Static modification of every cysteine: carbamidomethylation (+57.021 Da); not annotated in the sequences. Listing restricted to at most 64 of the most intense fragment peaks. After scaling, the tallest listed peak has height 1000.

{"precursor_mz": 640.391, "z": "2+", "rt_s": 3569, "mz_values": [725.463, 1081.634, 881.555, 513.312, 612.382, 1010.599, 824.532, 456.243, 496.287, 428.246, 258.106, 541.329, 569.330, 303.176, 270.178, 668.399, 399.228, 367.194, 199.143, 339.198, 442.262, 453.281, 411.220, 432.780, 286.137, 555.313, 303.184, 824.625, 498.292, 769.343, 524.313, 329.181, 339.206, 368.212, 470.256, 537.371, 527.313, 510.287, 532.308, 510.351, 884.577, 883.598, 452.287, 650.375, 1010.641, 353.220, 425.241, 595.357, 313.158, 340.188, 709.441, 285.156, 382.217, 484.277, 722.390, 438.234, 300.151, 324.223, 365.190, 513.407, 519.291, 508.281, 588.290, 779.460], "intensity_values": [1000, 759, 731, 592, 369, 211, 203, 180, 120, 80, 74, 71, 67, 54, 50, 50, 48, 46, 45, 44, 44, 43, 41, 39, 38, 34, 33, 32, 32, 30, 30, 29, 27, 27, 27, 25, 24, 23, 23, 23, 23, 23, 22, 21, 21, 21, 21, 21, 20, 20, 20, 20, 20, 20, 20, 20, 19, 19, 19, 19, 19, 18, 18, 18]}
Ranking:
1. VVAEGVLVPLQR - 0.99
Share of listed intensity explained: 81%; Bond coverage: 8 of 11; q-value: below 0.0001; Order not shown by the fragments: P9-L10, Q11-R12
Peaks accounted for:
| m/z | ion |
|---|---|
| 725.463 | y6 |
| 1081.634 | y10 |
| 881.555 | y8 |
| 513.312 | y4 |
| 612.382 | y5 |
| 1010.599 | y9 |
| 824.532 | y7 |
| 456.243 | b5 |
| 496.287 | y4-NH3 |
| 428.246 | a5 |
| 258.106 | internal-AEG |
| 541.329 | y10++ |
| 303.176 | y2 |
| 270.178 | b3 |
| 668.399 | b7 |
| 399.228 | b4 |
| 199.143 | b2 |
| 286.137 | internal-EGV |
| 555.313 | b6 |
| 527.313 | a6 |
| 532.308 | y10-H2O++ |
| 595.357 | y5-NH3 |
| 438.234 | b5-H2O |

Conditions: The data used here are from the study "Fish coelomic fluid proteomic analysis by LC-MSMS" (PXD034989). Protein digestion was performed with trypsin. For these measurements the instrument was timsTOF Pro.